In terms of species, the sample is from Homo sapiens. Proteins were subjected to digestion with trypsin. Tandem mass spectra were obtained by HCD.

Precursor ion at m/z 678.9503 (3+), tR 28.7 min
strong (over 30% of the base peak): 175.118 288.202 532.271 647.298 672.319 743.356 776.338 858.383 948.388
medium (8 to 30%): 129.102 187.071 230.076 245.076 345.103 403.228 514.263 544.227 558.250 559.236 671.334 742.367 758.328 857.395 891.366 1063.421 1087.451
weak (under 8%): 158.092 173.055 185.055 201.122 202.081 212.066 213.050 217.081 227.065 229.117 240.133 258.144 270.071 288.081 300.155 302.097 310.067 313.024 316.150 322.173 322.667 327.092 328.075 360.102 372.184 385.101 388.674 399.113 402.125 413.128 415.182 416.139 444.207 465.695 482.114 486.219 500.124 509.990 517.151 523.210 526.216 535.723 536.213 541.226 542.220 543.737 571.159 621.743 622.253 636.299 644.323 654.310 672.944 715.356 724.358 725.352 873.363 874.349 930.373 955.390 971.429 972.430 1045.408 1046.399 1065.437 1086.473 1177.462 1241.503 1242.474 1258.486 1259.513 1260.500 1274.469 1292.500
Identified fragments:
175.12: y1 +R
288.20: y2 +I
403.23: y3 +D
532.27: y4 +E
647.30: y5 +D
776.34: y6 +E
388.67: y6^2
891.37: y7 +D
948.39: y8 +G
1063.42: y9 +D
1177.46: y10 +N
258.14: b2 +KQ(deam)
444.21: b4 +GE
559.24: b5 +D
672.32: b6 +L
743.36: b7 +A
372.18: b7^2
858.38: b8 +D
972.43: b9 +N
1087.45: b10 +D
544.23: b10^2
1259.51: b12 +GD
158.09: y1-NH3
514.26: y4-H2O
758.33: y6-H2O
873.36: y7-H2O
874.35: y7-NH3
930.37: y8-H2O
465.70: y8-H2O^2
1045.41: y9-H2O
1046.40: y9-NH3
523.21: y9-H2O^2
1274.47: y11-H2O
240.13: b2-H2O
541.23: b5-H2O
654.31: b6-H2O
725.35: b7-H2O
955.39: b9-NH3
535.72: b10-NH3^2
1241.50: b12-H2O
1242.47: b12-NH3
621.74: b12-NH3^2
644.32: a6
715.36: a7
672.94: precursor-H2O^3
173.06: DG internal
187.07: Q(deam)G internal
201.12: DL-CO internal
202.08: DN-CO internal
217.08: ED-CO internal
227.07: ED-H2O internal
229.12: DL internal
230.08: DN internal
245.08: ED internal
288.08: DGD internal
300.16: DLA internal
302.10: GED internal
345.10: DND internal
360.10: DED internal
402.13: DNDG internal
415.18: GEDL internal
416.14: ADND internal
Best candidate: KQ(deam)GEDLADNDGDEDEDIR, probability 0.99
Modifications: deamidation on Q2
Bonds covered: 15 of 17